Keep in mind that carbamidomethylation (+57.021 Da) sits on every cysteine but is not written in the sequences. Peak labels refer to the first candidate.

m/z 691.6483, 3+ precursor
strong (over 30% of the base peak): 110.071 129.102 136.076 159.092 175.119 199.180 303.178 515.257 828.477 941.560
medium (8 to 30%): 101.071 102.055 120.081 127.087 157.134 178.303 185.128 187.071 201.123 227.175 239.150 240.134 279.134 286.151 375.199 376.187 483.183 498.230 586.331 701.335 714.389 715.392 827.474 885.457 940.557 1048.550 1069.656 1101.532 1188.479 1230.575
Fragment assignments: 175.12 is y1; 303.18 is y2; 515.26 is y4; 701.34 is y5; 885.46 is y7; 1101.53 is y9; 1230.58 is y10; 1188.48 is b10; 286.15 is y2-17; 498.23 is y4-17; 129.10 is a2; 157.13 is int. LA-28; 185.13 is int. LA; 187.07 is int. GE; 483.18 is int. HETD; 101.07 is immonium Q; 102.06 is immonium E; 110.07 is immonium H; 136.08 is immonium Y; 159.09 is immonium W
Suggested sequence: VGEEYQHETDLAWPDQR
Match confidence: probable
Formula: C90H129N25O32; Precursor error: -0.2 ppm; Intensity explained: 59%; Backbone bonds with an ion: 7 of 16; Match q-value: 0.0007

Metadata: Species sampled: Scylla paramamosain. Proteins were cut into peptides with trypsin. The mass spectrometer used was Orbitrap Fusion Lumos, with HCD as the fragmentation method.